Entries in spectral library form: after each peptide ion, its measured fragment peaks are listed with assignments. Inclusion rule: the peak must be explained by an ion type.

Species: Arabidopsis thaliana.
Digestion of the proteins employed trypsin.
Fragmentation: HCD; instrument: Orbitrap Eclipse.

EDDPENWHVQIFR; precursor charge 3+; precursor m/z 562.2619
(110.07 0.18) "Imm-H"
(120.08 0.70) "Imm-F"
(159.09 0.47) "Imm-W"
(175.12 0.28) "y_1"
(217.08 0.13) "a_2"
(227.07 0.33) "b_2-H2O"
(322.19 0.17) "y_2"
(341.14 0.22) "internal-PEN"
(400.23 0.46) "y_6++"
(442.56 0.57) "y_10+++"
(484.75 0.16) "y_7-NH3++"
(605.81 0.30) "y_9-H2O++"
(606.30 0.24) "y_9-NH3++"
(614.81 0.42) "y_9++"
(662.40 0.70) "y_5"
(663.34 1.00) "y_10++"
(799.46 0.56) "y_6"
(1099.58 0.19) "y_8"
Assignment confidence: firm, 99%

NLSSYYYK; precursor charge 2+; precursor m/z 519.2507
(86.10 0.34) "Imm-L/I"
(129.10 0.10) "y_1-H2O"
(136.08 0.44) "Imm-Y"
(147.11 0.21) "y_1"
(200.14 1.00) "a_2"
(228.13 0.21) "b_2"
(310.18 0.33) "y_2"
(320.12 0.13) "internal-SSY-H2O"
(338.14 0.12) "internal-SSY"
(473.25 0.12) "y_3"
(723.33 0.12) "y_5"
(810.37 0.44) "y_6"
Assignment confidence: firm, 99%